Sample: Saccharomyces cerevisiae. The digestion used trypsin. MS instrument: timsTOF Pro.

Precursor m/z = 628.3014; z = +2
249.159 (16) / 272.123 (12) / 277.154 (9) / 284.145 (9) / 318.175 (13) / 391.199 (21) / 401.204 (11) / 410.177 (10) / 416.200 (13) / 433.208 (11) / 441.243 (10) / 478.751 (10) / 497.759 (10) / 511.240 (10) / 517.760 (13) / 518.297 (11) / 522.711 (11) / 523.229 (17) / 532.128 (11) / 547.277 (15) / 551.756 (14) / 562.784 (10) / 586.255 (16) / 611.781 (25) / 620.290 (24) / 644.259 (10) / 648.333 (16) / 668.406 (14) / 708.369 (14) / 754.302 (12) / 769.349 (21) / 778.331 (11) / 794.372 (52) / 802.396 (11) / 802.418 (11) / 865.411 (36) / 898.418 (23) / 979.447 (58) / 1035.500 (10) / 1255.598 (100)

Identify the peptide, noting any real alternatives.
YLNAM(+15.99)ESIGNK, 99%

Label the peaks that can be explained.
a2 249.159 | b2 277.154 | y3 318.175 | b3 391.199 | y8(2+) 433.208 | y5 518.297 | y7 794.372 | y8 865.411 | y9 979.447 | p 1255.598